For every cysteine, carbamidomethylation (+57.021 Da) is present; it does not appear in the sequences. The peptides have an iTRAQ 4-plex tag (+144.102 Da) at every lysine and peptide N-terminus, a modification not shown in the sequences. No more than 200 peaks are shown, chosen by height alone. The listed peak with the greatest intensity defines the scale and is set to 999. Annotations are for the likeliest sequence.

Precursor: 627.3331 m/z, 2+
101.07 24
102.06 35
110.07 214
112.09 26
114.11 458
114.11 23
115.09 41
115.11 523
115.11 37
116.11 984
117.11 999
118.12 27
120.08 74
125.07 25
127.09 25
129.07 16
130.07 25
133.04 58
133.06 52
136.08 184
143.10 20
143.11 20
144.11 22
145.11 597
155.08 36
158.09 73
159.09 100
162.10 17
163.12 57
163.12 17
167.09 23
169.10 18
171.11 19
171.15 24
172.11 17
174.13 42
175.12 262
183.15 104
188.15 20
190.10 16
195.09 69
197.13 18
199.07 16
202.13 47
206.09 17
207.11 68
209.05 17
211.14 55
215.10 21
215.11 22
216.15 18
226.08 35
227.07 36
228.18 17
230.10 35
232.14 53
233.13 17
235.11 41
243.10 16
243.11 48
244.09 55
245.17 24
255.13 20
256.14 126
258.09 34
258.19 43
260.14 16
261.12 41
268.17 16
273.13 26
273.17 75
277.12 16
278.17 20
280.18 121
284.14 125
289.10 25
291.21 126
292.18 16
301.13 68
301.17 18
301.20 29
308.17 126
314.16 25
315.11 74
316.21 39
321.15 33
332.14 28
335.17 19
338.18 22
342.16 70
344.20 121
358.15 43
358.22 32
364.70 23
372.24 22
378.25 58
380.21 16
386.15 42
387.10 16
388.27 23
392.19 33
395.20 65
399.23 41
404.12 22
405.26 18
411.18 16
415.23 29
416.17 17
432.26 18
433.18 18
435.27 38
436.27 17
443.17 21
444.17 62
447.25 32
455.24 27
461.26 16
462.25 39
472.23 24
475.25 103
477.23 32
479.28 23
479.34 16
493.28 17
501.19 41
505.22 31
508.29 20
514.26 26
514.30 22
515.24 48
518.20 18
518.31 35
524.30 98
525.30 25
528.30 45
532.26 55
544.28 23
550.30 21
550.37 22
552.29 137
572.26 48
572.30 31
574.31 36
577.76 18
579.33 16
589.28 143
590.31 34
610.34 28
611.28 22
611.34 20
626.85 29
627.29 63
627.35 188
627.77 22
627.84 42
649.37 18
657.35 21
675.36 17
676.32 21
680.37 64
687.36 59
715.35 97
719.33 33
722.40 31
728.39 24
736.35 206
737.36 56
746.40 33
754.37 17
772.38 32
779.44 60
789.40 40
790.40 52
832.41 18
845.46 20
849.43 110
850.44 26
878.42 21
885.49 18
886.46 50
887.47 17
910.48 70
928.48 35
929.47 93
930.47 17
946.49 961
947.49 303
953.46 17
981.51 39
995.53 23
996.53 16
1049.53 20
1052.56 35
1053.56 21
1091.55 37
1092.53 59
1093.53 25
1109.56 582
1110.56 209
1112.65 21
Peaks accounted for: 175.12 y1 +R, 232.14 y2 +G, 395.20 y3 +Y, 532.26 y4 +H, 589.28 y5 +G, 736.35 y6 +F, 849.43 y7 +L, 946.49 y8 +P, 308.17 b1 +Y, 518.31 b3 +PL, 722.40 b5 +FG, 158.09 y1-NH3, 215.11 y2-NH3, 515.24 y4-NH3, 572.26 y5-NH3, 719.33 y6-NH3, 832.41 y7-NH3, 929.47 y8-NH3, 280.18 a1, 342.16 FGH internal, 358.15 GHY internal, 415.23 PLFG internal, 455.24 LFGH internal, 505.22 FGHY internal, 552.29 PLFGH internal, 715.35 PLFGHY internal, 110.07 Imm-H, 112.09 Imm-R-NH3, 120.08 Imm-F, 136.08 Imm-Y, 145.11 tag ion, 114.11 tag reporter, 114.11 tag reporter, 115.11 tag reporter, 115.11 tag reporter, 116.11 tag reporter, 117.11 tag reporter, 118.12 tag reporter iso1, 737.36 y6 iso1, 850.44 y7 iso1, 930.47 y8-NH3 iso1, 947.49 y8 iso1
Candidates: {"YPLFGHYGR": "very high"}
Modifications: only the fixed ones; Matched intensity: 54%; Protein: CUB and zona pellucida-like domain-containing protein 1 (Cuzd1, P70412); Residues the ladder does not order: none

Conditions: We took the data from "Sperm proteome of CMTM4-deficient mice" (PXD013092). The sample derives from Mus musculus. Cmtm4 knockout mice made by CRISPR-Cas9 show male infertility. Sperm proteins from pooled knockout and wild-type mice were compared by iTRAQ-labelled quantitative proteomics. Conditions of this sample: material: sperm; itraq mix: Cmtm4 knockout and wild type. The proteins were cleaved with trypsin. Instrument for these spectra: Q Exactive.